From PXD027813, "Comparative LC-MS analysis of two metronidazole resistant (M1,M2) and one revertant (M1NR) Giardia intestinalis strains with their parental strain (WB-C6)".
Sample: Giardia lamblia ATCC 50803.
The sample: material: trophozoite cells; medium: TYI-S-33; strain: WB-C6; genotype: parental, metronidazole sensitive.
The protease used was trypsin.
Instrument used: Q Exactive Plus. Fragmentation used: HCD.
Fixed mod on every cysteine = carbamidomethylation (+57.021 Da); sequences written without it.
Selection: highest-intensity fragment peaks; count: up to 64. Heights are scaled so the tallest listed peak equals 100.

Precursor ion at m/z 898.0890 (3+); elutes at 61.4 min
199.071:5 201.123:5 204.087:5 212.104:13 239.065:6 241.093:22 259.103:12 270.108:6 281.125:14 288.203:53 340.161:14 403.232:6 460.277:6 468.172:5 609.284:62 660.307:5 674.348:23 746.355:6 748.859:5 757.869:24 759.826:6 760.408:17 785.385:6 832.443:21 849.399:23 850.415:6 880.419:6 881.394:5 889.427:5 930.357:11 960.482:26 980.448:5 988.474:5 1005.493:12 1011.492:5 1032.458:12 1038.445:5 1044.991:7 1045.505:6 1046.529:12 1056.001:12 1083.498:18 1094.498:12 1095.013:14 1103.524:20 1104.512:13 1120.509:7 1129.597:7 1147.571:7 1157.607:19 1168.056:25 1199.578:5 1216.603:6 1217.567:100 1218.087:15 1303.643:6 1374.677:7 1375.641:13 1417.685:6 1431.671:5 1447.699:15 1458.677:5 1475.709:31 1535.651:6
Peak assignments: y2 (288.203); y3 (403.232); y6 (674.348); y9 (960.482); y10 (1120.509); y11 (1217.567); y11^2 (609.284); y13 (1375.641); y14 (1535.651); y19^2 (1044.991); y20^2 (1094.498); y21^2 (1168.056); b3 (259.103); b7 (760.408); b11 (1157.607); b13 (1374.677); b14 (1475.709); y7-17 (785.385); y14-17^2 (759.826); b3-18 (241.093); b4-18 (340.161); b14-17 (1458.677); internal-PN (212.104)
Interpretation: NGSVFVRPNSVCGTPCGTQGVDDLR (99%)
Modified residues: only the fixed ones | Molecular formula: C110H178N36O39S2 | Calculated monoisotopic mass: 2691.2493 Da | Mass error: -1.5 ppm | Explained intensity: 56% | Bond coverage: 14 of 24 | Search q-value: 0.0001 | From protein: Uncharacterized protein (GL50803_0010808, A8BAZ8) | Protein positions: 24-48 | Measured neutral mass: 2691.245 Da | Residues whose order the peaks leave open: N1-S3, P8-V11, G17-Q19, G20-D22, L24-R25